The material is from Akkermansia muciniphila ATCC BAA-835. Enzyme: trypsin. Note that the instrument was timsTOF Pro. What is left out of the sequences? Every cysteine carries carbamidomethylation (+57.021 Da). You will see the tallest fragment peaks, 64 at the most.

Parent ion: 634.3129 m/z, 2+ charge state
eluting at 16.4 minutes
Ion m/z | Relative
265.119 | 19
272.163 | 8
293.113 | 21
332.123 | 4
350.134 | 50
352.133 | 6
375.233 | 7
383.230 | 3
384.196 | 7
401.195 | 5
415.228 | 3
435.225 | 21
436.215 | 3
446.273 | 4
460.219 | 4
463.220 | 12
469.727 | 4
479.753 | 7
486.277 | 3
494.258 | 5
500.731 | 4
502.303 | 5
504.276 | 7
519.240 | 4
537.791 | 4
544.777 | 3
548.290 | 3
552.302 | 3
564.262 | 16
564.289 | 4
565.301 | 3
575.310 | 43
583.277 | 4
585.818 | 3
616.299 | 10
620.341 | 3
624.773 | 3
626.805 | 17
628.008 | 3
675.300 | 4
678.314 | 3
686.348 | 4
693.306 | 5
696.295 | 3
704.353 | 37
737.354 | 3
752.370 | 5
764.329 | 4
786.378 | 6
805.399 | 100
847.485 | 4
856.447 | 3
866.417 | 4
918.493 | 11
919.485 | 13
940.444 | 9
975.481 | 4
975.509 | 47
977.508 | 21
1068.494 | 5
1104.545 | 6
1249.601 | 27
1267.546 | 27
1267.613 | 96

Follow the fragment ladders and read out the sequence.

The uncharged mass of the precursor at m/z 634.3129 (2+) is 1266.611 Da.

y ions, from the C-terminus, starting at water plus a proton (19.018):
y(n) 375.233: +356.215 = a gap that this step does not resolve
y(n) 504.276: +129.043 = E
y(n) 575.310: +71.034 = A
y(n) 704.353: +129.043 = E
y(n) 805.399: +101.046 = T
y(n) 918.493: +113.094 = L/I
y(n) 975.509: +57.016 = G
y(n) 1104.545: +129.036 = E
Final y -> MH+: 163.07 = Y

b fragments, read from the N-terminus, starting with one proton (1.007):
b2 293.113: +292.106 = a gap consistent with E + Y
b3 350.134: +57.021 = G
b4 463.220: +113.086 = L/I
b5 564.262: +101.042 = T
b6 693.306: +129.044 = E

Together the steps give YEGLTEAE<gap 356.215>, with each open stretch written as its mass. Each L may be isoleucine.

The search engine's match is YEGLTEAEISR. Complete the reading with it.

The gap of 356.215 is ISR, calculated 356.217.
Total: 1266.609 Da calculated, 1266.611 Da from the precursor.

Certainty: almost certain, 99%
What each peak is:
375.233,y3
504.276,y4
575.310,y5
704.353,y6
805.399,y7
918.493,y8
975.509,y9
1104.545,y10
293.113,b2
350.134,b3
463.220,b4
564.262,b5
693.306,b6
686.348,y6-H2O
332.123,b3-H2O
675.300,b6-H2O
265.119,a2
435.225,a4
1267.613,precursor